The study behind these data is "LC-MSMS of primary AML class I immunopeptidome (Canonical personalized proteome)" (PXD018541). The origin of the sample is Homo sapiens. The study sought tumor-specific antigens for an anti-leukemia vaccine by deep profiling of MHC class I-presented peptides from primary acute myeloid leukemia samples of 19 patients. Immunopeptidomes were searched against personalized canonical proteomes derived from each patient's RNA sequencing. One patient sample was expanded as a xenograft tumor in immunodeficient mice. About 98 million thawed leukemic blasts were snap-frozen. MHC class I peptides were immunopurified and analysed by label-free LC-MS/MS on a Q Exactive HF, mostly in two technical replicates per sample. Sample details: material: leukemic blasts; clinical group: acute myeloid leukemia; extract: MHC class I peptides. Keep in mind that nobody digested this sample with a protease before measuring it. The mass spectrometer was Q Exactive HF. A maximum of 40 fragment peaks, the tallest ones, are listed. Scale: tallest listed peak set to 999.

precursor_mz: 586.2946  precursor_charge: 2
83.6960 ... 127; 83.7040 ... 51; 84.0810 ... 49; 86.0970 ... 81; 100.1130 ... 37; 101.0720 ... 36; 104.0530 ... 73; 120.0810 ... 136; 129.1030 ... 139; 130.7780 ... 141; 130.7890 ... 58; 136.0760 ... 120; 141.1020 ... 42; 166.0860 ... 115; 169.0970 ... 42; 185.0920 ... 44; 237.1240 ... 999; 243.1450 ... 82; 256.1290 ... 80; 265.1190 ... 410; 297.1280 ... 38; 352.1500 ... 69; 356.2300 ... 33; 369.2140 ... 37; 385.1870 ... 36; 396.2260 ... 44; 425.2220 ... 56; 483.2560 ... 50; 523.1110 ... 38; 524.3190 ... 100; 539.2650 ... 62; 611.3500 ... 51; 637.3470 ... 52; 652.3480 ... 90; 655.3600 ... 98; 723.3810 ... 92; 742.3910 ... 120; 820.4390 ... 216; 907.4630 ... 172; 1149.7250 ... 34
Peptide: TYSPALNKMF (confidence 99%)
PTMs: none; Chemical formula: C54H82N12O15S; Intensity explained: 78%; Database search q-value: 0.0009; Protein match: Cellular tumor antigen p53 (TP53, P04637); Protein positions: 125-134; Organism: Homo sapiens; Precursor neutral mass: 1170.575 Da; Residues the ladder does not order: T1-Y2
Assigned peaks: imm. K-17 84.0810, imm. L/I 86.0970, imm. M 104.0530, imm. F 120.0810, imm. Y 136.0760, internal PA-28 141.1020, y1 166.0860, internal PA 169.0970, internal SP 185.0920, a2 237.1240, internal NK 243.1450, internal SPA 256.1290, b2 265.1190, y2 297.1280, b3 352.1500, internal LNK 356.2300, internal SPAL 369.2140, internal PALN 396.2260, y3 425.2220, internal PALNK 524.3190, y4 539.2650, y5 652.3480, internal PALNKM 655.3600, y6 723.3810, y7 820.4390, y8 907.4630